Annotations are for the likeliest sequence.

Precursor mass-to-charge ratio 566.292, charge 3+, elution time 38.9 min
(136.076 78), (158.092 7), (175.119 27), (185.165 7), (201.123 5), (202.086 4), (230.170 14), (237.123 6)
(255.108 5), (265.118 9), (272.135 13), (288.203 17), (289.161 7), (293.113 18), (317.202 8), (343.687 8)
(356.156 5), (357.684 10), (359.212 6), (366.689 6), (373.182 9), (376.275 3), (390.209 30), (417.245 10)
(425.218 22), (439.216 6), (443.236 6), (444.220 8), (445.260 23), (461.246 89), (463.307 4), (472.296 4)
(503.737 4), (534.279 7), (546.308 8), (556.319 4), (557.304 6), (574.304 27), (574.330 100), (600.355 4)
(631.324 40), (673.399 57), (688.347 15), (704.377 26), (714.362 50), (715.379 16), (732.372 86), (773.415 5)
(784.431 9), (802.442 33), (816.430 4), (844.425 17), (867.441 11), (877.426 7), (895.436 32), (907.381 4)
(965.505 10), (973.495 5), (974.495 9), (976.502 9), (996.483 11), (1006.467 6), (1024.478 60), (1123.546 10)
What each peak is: 175.119 (y1 +R) | 289.161 (y2 +N) | 390.209 (y3 +T) | 461.246 (y4 +A) | 574.330 (y5 +I) | 673.399 (y6 +V) | 802.442 (y7 +E) | 965.505 (y8 +Y) | 317.202 (b1 +[+229.1629]-S) | 445.260 (b2 +Q) | 574.304 (b3 +E) | 631.324 (b4 +G) | 732.372 (b5 +T) | 895.436 (b6 +Y) | 1024.478 (b7 +E) | 1123.546 (b8 +V) | 158.092 (y1-NH3) | 272.135 (y2-NH3) | 373.182 (y3-NH3) | 443.236 (y4-H2O) | 444.220 (y4-NH3) | 556.319 (y5-H2O) | 557.304 (y5-NH3) | 784.431 (y7-H2O) | 714.362 (b5-H2O) | 877.426 (b6-H2O) | 1006.467 (b7-H2O) | 546.308 (a3) | 704.377 (a5) | 867.441 (a6) | 996.483 (a7) | 237.123 (internal TY-CO) | 265.118 (internal TY) | 293.113 (internal YE) | 136.076 (Imm-Y) | 230.170 (cleaved tag)
Likeliest peptide: [+229.1629]-SQEGTYEVIATNR - 99%
PTMs: a TMT 6/10/11-plex tag on the N-terminus
Molecular formula: C69[13C]4H118N19[15N]O26
Calculated monoisotopic mass: 1695.8631 Da
Cleavages seen: 12 of 12
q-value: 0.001
Source protein: Titin (sls, Q9I7U4)
Residues: 16696-16708

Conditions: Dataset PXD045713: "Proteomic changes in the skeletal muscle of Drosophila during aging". The material is from Drosophila melanogaster. The sample: run type: fraction series; strain: w1118; material: thorax (skeletal muscle), male; mixed conditions: age 1 week and 8 weeks; fraction: 3. The digesting enzyme was trypsin. Note that the data were acquired on Orbitrap Fusion with HCD fragmentation.